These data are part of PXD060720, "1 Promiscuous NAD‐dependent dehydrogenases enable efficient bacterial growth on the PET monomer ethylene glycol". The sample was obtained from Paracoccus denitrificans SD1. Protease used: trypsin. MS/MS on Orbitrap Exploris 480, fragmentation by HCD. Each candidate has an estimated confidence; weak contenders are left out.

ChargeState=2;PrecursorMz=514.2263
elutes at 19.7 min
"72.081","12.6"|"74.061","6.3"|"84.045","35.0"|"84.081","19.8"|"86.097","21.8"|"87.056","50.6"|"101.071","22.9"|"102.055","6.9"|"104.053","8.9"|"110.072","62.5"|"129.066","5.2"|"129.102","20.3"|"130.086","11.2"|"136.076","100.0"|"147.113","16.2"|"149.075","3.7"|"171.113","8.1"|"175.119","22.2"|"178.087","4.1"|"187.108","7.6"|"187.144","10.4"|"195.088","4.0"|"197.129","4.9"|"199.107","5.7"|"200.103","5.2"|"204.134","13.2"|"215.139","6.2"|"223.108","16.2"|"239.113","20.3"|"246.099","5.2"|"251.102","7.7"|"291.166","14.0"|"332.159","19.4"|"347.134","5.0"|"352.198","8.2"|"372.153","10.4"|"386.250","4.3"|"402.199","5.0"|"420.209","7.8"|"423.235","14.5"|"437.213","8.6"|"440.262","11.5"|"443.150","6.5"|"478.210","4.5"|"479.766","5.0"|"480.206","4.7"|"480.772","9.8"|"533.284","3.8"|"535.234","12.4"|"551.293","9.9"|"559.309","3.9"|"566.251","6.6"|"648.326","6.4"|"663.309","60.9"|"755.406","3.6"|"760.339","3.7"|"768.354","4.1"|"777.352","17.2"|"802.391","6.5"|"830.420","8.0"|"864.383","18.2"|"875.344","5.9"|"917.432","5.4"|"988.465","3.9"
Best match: YSNPEFDR
Match probability: 0.99
Theoretical neutral mass: 1026.4407 Da
Precursor mass error: -2.6 ppm
Matched intensity: 43%
Bonds covered: 6 of 7
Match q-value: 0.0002
Neutral mass: 1026.438 Da
Order not fixed by the main ion series: F6-D7
Peak assignments:
136.076	Imm-Y
663.309	y5
87.056	Imm-N
84.045	Imm-E-H2O
175.119	y1
332.159	y5²⁺
864.383	y7
777.352	y6
223.108	a2
437.213	y3
251.102	b2
102.055	Imm-E
566.251	y4
347.134	b3-H2O